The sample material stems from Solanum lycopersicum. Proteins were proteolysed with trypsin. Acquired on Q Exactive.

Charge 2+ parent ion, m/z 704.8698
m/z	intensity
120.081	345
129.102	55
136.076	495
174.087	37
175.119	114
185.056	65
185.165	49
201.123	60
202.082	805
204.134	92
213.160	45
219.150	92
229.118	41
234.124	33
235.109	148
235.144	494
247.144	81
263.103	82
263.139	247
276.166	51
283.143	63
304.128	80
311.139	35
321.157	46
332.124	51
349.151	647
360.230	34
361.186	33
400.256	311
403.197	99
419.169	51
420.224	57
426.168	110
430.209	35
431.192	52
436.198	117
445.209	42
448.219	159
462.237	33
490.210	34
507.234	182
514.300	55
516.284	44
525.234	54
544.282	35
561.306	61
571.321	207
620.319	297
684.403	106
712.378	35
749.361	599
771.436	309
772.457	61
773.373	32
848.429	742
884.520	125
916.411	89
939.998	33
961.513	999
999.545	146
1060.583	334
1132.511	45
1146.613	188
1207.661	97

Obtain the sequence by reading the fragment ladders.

At charge 2+, a precursor m/z of 704.8698 gives a neutral mass of 1407.725 Da.

y-ion series, C-terminus onward, starting at 19.018 (water plus a proton):
y1 175.119: +156.101 = R
y2 276.166: +101.047 = T
y3 436.198: +160.032 = C(+57.02)
y4 507.234: +71.036 = A
y5 620.319: +113.085 = L/I
y6 749.361: +129.042 = E
y7 848.429: +99.068 = V
y8 961.513: +113.084 = L/I
y9 1060.583: +99.070 = V
y10 1207.661: +147.078 = F
From the last y ion to the intact peptide (MH+): 201.07 = a gap (could be N + S, in either order)

b ladder (N-terminus first), start = proton (1.007):
b2 202.082: +201.075 = a gap (could be N + S, in either order)
b3 349.151: +147.069 = F
b4 448.219: +99.068 = V
b5 561.306: +113.087 = L/I

Putting the steps together: <201.075>FVLVELAC(cam)TR. This is not a full sequence. Read L as L or I.

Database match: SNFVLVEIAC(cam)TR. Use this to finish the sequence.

201.075: SN, 201.075 by calculation
Calculated mass 1407.718 Da; observed 1407.725 Da.

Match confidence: 99%
Matched peaks:
  961.513 y8
  202.082 b2
  848.429 y7
  349.151 b3
  749.361 y6
  120.081 imm(F)
  1060.583 y9
  620.319 y5
  507.234 y4
  448.219 b4
  436.198 y3
  175.119 y1
  1207.661 y10
  219.150 internal FV-CO
  247.144 internal FV
  185.056 b2-NH3
  561.306 b5
  201.123 internal VE-CO
  420.224 a4
  431.192 b4-NH3
  419.169 y3-NH3
  276.166 y2
  332.124 b3-NH3
  185.165 internal VL-CO
  321.157 a3
  213.160 internal VL
  229.118 internal VE
  174.087 a2
  430.209 b4-H2O
  544.282 b5-NH3
  360.230 internal FVL
  490.210 y4-NH3
  361.186 internal NFV